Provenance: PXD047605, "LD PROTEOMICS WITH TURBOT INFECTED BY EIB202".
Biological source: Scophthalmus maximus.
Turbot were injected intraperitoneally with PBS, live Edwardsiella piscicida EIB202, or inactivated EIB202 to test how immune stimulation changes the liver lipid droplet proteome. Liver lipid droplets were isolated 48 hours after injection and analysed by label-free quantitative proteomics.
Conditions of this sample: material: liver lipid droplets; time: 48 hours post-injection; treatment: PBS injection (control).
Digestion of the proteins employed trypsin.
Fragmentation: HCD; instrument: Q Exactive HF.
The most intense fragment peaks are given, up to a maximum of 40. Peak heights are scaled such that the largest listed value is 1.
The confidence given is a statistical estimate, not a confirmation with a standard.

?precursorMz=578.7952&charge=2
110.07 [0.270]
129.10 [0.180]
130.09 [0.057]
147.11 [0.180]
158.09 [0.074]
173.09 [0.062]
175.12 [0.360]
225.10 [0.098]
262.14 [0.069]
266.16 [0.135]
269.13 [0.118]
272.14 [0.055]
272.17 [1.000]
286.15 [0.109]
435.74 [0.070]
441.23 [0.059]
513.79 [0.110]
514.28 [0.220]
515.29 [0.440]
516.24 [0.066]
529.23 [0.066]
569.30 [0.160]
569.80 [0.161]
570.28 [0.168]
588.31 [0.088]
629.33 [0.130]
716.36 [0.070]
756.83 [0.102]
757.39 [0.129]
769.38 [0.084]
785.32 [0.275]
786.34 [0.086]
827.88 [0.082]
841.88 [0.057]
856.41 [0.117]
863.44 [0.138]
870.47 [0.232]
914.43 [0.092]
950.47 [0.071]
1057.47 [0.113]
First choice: (cam)-HVFQAEVNR (65%); H(cam)VFQAEVNR (10%)
These differ only in where the modification sits.
Ions assigned (first sequence):
| m/z | ion |
|---|---|
| 175.12 | y1 +R |
| 588.31 | y5 |
| 716.36 | y6 +Q |
| 863.44 | y7 +F |
| 441.23 | b3 +(cam)-HVF |
| 769.38 | b6 +QAE |
| 158.09 | y1-NH3 |
| 272.14 | y2-NH3 |
| 266.16 | a2 |
| 569.80 | precursor-H2O++ |
| 570.28 | precursor-NH3++ |
| 110.07 | imm. H |